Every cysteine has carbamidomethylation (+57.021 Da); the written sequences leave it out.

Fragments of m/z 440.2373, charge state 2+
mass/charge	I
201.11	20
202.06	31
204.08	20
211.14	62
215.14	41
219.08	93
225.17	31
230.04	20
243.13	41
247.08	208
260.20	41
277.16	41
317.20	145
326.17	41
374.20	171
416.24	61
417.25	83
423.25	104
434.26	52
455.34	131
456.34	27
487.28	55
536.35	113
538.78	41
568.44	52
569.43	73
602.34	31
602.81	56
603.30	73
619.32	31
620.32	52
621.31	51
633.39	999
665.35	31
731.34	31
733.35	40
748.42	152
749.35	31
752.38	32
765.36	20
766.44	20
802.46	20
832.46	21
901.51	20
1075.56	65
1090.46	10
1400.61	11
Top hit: MDPLYLK (prob. 0.99)
Mods: none; Elemental formula: C41H66N8O11S; Backbone bonds with an ion: 6 of 6; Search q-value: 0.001; Neutral mass: 878.460 Da; Stretches of unproven order: none
Peak labels:
* 219.08 = a2
* 247.08 = b2
* 260.20 = y2
* 317.20 = y5²⁺
* 326.17 = internal DPL
* 423.25 = y3
* 536.35 = y4
* 633.39 = y5
* 733.35 = b6
* 748.42 = y6

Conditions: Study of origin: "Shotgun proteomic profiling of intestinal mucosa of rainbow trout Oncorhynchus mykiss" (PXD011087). Sample source (organism): Oncorhynchus mykiss. Recorded for this sample: material: posterior intestinal mucosa; treatment: mock exposure (sterile tryptic soya broth); time: 3 days post exposure; extract: FASP tryptic digest. The sample was digested using trypsin. Acquired on TripleTOF 5600.